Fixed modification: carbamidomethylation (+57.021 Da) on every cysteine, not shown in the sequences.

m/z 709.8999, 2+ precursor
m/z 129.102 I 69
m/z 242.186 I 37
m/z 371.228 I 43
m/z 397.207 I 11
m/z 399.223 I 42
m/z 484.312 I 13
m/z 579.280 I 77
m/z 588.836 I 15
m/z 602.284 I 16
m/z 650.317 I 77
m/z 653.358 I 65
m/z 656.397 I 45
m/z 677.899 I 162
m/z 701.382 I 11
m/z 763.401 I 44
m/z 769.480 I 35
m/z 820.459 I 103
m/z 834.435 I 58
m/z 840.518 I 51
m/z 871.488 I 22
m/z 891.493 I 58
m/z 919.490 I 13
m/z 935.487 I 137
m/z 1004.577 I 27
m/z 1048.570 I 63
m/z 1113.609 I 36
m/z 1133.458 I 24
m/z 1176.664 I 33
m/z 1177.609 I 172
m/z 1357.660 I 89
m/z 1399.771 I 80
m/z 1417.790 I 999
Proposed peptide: EITALAPSTM[+15.9949]KIK - 35%
Measured neutral mass: 1417.785 Da
Fragment matches: prec-CH4SO++ (677.90), y7 (820.46), y1-H2O (129.10), y8 (891.49), y2-H2O (242.19), y11 (1176.66), y9 (1004.58), y11++ (588.84), prec-NH3++ (701.38), b4-H2O (397.21)

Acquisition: The sample material stems from Mus musculus. Experimental condition: material: CD4+ effector T cells; extract: Strep-Tactin affinity purification of PD-1 complexes. The proteins underwent trypsin digestion. Instrument for these spectra: Orbitrap Fusion Lumos. Peaks come from MaxQuant's processed lists, in which most multiply charged fragments are given as 1+.